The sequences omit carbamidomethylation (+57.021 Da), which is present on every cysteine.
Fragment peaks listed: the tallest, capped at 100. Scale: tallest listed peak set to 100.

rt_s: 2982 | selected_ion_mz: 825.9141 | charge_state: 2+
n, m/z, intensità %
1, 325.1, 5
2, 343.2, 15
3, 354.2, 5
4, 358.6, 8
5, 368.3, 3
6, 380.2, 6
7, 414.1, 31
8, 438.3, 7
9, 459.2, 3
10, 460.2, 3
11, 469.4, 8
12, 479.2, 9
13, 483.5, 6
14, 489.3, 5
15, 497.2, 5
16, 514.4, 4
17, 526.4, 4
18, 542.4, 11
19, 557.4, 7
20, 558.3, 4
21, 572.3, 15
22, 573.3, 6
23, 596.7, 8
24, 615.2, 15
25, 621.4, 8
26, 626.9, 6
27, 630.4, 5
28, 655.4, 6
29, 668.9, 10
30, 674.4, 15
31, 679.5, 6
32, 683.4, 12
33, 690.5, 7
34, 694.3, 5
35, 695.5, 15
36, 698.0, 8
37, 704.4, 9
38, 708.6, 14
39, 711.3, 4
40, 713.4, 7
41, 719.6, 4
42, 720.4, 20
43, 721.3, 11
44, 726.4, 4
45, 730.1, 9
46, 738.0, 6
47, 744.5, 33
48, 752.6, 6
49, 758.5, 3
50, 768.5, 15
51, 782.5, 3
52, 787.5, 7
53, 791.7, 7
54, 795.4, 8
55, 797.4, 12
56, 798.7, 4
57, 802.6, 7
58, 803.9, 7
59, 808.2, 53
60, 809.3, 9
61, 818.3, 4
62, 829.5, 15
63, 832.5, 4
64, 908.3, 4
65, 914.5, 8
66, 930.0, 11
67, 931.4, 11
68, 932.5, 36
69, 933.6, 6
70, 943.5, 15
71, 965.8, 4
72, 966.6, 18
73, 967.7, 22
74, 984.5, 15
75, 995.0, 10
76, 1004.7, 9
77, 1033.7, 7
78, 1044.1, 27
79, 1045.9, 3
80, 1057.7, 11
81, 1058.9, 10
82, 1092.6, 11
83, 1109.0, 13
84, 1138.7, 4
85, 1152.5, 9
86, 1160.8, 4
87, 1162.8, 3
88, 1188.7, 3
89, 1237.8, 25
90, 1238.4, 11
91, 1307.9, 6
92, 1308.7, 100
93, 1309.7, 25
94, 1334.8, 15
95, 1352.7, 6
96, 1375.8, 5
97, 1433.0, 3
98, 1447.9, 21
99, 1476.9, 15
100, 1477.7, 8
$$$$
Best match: MLVFDLTSDSQAPAR (confidence 99%)
Modified residues: none | Molecular formula: C71H115N19O24S | Matched intensity: 30% | Backbone bonds with an ion: 6 of 14 | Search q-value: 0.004 | Protein's organism: Acanthamoeba castellanii | Order taken from the database: M1-L6, T7-S8, D9-S10, P13-A14
Fragment ions: [(1308.7, "b12"), (932.5, "y9"), (744.5, "y7"), (414.1, "y4"), (1309.7, "b12 isotope"), (1237.8, "b11"), (343.2, "y3"), (1476.9, "b14"), (542.4, "y5"), (1004.7, "b9-H2O"), (914.5, "y9-H2O"), (802.6, "b7-H2O"), (933.6, "y9 isotope"), (726.4, "y7-H2O"), (719.6, "b6")]

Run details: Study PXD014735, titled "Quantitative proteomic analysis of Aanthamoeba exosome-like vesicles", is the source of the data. Organism(s): Acanthamoeba castellanii. The sample: strain: ATCC 30010; material: extracellular vesicles from culture supernatant; medium: PYG medium (proteose peptone yeast extract glucose); extract: exosome-like vesicle protein, trypsin digest, desalted. Proteolysis was carried out with trypsin. Peptides were fragmented with CID and the spectra were recorded on LTQ Orbitrap. MS2 resolution: low (0.5 m/z tolerance).